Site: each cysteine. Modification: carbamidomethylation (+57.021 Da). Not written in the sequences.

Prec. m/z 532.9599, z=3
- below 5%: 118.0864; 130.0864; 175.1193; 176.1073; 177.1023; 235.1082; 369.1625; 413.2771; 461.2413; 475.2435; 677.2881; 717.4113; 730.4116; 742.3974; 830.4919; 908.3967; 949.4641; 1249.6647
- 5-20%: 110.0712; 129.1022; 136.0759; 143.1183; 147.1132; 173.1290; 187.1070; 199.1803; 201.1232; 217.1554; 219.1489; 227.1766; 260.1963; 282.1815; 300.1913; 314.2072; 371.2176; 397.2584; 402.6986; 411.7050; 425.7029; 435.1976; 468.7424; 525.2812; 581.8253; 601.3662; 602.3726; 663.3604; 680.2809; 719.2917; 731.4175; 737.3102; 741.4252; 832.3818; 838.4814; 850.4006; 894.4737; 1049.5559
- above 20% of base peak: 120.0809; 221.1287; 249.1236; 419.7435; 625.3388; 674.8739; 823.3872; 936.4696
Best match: TFVSLLICEHHLK
P(correct): 99%
Modifications: only the fixed ones; Elemental formula: C73H117N19O19S; Calculated mass: 1595.8494 Da; Mass error: +5.3 ppm; Matched intensity: 60%; Bonds covered: 10 of 12; Measured neutral mass: 1595.858 Da; Residues whose order the peaks leave open: T1-F2, E9-H10
Ions assigned:
- a_2+, 221.1287
- b_2+, 249.1236
- imm F, 120.0809
- y_6+, 823.3872
- y_10++, 625.3388
- y_11++, 674.8739
- y_7+, 936.4696
- y_8+, 1049.5559
- internal-LL-CO, 199.1803
- internal-VSL-H2O, 282.1815
- internal-SL-CO, 173.1290
- internal-SL, 201.1232
- y_8++, 525.2812
- y_1+, 147.1132
- y_9++, 581.8253
- y_7++, 468.7424
- internal-SLL, 314.2072
- imm H, 110.0712
- y_2+, 260.1963
- internal-LL, 227.1766
- internal-VS, 187.1070
- y_3+, 397.2584
- y_1-H2O+, 129.1022
- internal-VSL, 300.1913
- y_5+, 663.3604
- y_1-NH3+, 130.0864
- internal-VSLL, 413.2771
- y_10+, 1249.6647

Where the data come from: The biological source of the sample is Mus musculus. Sample details: material: primary myoblasts; genotype: floxed control (Tnf flox); time: 2 days differentiation; extract: cytoplasmic protein fraction. The digestion used trypsin. Instrument used: Orbitrap Exploris 480. Fragmentation used: HCD.